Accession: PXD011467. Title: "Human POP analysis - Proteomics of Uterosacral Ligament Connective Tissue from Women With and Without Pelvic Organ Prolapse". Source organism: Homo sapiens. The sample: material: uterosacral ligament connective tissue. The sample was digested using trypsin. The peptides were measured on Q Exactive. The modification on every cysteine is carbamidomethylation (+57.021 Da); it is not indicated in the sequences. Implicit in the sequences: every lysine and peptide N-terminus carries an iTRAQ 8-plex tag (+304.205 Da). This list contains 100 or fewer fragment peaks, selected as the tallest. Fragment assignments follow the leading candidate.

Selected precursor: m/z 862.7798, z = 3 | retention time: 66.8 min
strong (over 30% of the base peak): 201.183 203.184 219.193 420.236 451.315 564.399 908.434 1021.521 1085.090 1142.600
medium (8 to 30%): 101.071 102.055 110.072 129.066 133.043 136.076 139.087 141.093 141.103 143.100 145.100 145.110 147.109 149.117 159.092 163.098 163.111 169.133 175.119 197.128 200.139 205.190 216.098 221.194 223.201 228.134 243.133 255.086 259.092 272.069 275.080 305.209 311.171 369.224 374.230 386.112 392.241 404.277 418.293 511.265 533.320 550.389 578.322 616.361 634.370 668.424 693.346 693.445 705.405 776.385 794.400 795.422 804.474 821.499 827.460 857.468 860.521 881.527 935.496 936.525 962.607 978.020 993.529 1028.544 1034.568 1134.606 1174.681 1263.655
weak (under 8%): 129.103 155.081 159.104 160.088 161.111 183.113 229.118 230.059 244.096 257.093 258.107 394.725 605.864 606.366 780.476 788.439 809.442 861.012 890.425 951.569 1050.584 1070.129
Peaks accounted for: y1+ +K = 451.32, y2+ +L = 564.40, y3+ +E = 693.45, y4+ +Q = 821.50, y5+ +D = 936.53, b1+ +S = 392.24, b2+ +W = 578.32, b3+ +D = 693.35, b4+ +T = 794.40, b5+ +N = 908.43, b6+ +L = 1021.52, b7+ +I = 1134.61, b8+ +E = 1263.66, y4-NH3+ = 804.47, b4-H2O+ = 776.39, b5-H2O+ = 890.43, a6+ = 993.53, Q immonium = 101.07, E immonium = 102.06, C(cam) immonium = 133.04, W immonium = 159.09, intact tag = 305.21
Likeliest peptide: SWDTNLIECNLDQELK
Confidence: 0.99
PTMs: only the fixed ones
Formula: C98[13C]14H180N28[15N]2O37S
Monoisotopic mass: 2585.3257 Da
From protein: Microtubule-associated protein 1B (MAP1B, P46821)
Residues the ladder does not order: C9-L11